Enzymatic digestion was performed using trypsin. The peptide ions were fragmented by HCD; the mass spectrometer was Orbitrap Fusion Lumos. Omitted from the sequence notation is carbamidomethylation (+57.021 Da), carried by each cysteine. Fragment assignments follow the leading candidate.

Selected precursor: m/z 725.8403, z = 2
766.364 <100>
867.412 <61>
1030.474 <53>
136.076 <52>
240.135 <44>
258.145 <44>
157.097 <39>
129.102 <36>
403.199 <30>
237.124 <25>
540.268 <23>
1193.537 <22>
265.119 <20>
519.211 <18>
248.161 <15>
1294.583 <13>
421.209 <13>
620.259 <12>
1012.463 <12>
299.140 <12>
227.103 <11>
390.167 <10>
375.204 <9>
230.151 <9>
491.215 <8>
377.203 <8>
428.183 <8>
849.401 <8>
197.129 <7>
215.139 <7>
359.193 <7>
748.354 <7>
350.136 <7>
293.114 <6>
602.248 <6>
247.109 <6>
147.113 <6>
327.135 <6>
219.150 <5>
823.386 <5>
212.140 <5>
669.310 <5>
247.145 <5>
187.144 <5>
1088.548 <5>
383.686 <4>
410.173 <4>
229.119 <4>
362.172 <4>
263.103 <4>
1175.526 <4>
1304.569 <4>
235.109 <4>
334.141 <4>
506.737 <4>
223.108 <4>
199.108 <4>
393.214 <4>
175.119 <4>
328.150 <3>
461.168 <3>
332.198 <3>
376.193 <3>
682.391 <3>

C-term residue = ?
K = lysine.

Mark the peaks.
147.113 -> y1 | 248.161 -> y2 | 377.203 -> y3 | 540.268 -> y4 | 669.310 -> y5 | 766.364 -> y6 | 383.686 -> y6^2+ | 867.412 -> y7 | 1030.474 -> y8 | 1193.537 -> y9 | 1294.583 -> y10 | 157.097 -> b1 | 258.145 -> b2 | 421.209 -> b3 | 1304.569 -> b10 | 359.193 -> y3-18 | 748.354 -> y6-18 | 849.401 -> y7-18 | 1012.463 -> y8-18 | 506.737 -> y8-18^2+ | 1175.526 -> y9-18 | 240.135 -> b2-18 | 403.199 -> b3-18 | 129.102 -> a1 | 230.151 -> a2 | 393.214 -> a3 | 199.108 -> internal TP | 227.103 -> internal PE | 237.124 -> internal TY-28 | 247.109 -> internal TY-18 | 265.119 -> internal TY | 293.114 -> internal EY | 299.140 -> internal YY-28 | 327.135 -> internal YY | 328.150 -> internal TPE | 362.172 -> internal YTP | 390.167 -> internal PEY | 410.173 -> internal TYY-18 | 428.183 -> internal TYY | 491.215 -> internal YTPE | 519.211 -> internal PEYE | 620.259 -> internal PEYET | 136.076 -> Imm-Y

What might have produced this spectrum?
(+43.01)-LTYYTPEYETK (0.90)

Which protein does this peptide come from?
Ribulose bisphosphate carboxylase large chain (rbcL, O03042), residues 22 to 32; it is shared, with other genes numbering 1.